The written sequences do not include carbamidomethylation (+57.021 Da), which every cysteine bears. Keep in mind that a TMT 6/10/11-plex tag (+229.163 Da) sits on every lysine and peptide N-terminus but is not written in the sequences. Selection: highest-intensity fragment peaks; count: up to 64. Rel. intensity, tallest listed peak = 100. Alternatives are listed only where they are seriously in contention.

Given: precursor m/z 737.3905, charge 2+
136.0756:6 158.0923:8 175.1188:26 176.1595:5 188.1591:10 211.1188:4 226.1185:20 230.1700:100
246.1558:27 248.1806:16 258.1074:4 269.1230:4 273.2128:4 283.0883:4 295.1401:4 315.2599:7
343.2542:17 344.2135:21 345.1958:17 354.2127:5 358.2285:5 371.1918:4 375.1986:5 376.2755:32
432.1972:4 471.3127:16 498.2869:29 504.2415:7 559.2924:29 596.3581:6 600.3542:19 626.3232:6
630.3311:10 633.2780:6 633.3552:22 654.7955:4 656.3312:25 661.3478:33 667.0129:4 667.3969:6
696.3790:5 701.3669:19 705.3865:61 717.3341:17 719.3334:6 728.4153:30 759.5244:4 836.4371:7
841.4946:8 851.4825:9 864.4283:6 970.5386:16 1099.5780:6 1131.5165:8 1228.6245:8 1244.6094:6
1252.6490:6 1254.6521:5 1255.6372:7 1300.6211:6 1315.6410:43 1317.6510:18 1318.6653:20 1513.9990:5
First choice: LQEQLEEEAR (very strong)
Theoretical neutral mass: 1472.7674 Da; Share of listed intensity explained: 35%; Cleavages seen: 9 of 9; Neutral mass: 1472.766 Da; Residues the ladder does not order: none
Peak annotations: 175.1188 y1; 246.1558 y2; 375.1986 y3; 504.2415 y4; 633.2780 y5; 1131.5165 y9; 343.2542 b1; 471.3127 b2; 600.3542 b3; 728.4153 b4; 841.4946 b5; 970.5386 b6; 1099.5780 b7; 1228.6245 b8; 158.0923 y1-NH3; 315.2599 a1; 371.1918 int EQL; 230.1700 tag ion

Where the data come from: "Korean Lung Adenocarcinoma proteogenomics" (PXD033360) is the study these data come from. Sample from Homo sapiens. Sample details: material: lung tissue; clinical group: never-smoker lung adenocarcinoma without EGFR or ALK alteration; extract: tryptic peptides, high-pH reversed-phase fraction, global proteome; fraction: 9. Cleaved with trypsin. Instrument used: Q Exactive. Fragmentation used: HCD.